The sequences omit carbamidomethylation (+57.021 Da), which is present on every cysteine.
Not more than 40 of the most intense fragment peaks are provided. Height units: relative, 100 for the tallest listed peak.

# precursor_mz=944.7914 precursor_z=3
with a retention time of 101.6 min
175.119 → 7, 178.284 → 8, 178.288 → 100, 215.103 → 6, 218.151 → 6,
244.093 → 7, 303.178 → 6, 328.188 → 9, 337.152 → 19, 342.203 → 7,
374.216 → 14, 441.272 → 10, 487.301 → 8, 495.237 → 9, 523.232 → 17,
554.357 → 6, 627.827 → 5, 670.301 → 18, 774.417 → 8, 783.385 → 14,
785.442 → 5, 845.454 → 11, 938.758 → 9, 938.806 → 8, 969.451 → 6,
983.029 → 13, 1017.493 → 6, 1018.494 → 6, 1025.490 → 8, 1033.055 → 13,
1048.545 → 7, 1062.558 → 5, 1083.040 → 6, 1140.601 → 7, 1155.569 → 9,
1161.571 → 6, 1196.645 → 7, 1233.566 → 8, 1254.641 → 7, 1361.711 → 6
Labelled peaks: 175.12 y1 +R | 303.18 y2 +Q | 374.22 y3 +A | 487.30 y4 +L | 1017.49 y8 | 1233.57 y10 +SE | 1025.49 y17^2 | 1155.57 y19^2 +FI | 337.15 b3 +[-17.0265]-QPQ | 523.23 b4 +W | 670.30 b5 +F | 783.39 b6 +I | 495.24 a4 | 342.20 int. ILD | 785.44 int. PQWFIL | 1018.49 y8 isotope
Possible peptides:
1. [-17.0265]-QPQWFILDLLTCTSENCQQLAQR - 0.90
PTMs: cyclisation to pyroglutamate on the N-terminus
Elemental formula: C123H190N34O39S2
Precursor error: +5.4 ppm
Cleavages seen: 10 of 22
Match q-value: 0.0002
Source protein: Uncharacterized oxidoreductase YciK (yciK, P31808)
Residues: 63-85
Species: Escherichia coli
Order not shown by the fragments: Q1-Q3, L7-T13, S14-E15, N16-Q19

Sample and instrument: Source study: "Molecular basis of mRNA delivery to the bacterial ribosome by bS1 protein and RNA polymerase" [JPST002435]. The sample was prepared from Escherichia coli. Sample details: fraction: peptide SEC fraction 7. Enzymatic digestion was performed using trypsin. These are HCD spectra acquired on Orbitrap Fusion Lumos.